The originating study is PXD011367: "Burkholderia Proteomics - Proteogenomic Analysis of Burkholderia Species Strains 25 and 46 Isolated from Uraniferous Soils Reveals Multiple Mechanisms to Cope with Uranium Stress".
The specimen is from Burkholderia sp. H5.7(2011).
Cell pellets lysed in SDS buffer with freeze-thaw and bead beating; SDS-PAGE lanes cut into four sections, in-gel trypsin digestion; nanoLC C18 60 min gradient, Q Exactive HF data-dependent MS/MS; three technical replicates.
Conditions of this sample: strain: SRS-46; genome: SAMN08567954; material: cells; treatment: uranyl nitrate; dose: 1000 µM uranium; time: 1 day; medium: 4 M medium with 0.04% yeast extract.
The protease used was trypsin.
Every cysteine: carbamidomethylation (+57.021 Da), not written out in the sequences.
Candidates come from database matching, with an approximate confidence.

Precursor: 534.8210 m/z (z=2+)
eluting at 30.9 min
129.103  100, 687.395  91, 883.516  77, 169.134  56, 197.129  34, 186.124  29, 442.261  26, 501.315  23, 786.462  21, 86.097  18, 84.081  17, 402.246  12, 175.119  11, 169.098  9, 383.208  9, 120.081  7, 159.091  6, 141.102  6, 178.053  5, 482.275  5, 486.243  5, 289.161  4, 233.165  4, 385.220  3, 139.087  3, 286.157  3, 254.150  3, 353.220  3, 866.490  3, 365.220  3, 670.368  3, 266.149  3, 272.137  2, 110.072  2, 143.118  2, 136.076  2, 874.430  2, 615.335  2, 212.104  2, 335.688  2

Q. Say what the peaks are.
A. 175.119 (y1 +R); 289.161 (y2 +N); 402.246 (y3 +L); 501.315 (y4 +V); 687.395 (y5 +W); 786.462 (y6 +V); 883.516 (y7 +P); 442.261 (y7++); 186.124 (b2 +GK); 272.137 (y2-NH3); 385.220 (y3-NH3); 670.368 (y5-NH3); 335.688 (y5-NH3++); 866.490 (y7-NH3); 169.098 (b2-NH3); 266.149 (b3-NH3); 365.220 (b4-NH3); 169.134 (internal PV-CO); 197.129 (internal PV); 286.157 (internal VW); 383.208 (internal PVW); 482.275 (internal PVWV); 84.081 (imm(K-NH3)); 86.097 (imm(L/I)); 159.091 (imm(W))

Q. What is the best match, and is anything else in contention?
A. GKPVWVLNR
Estimated confidence: confident, 99%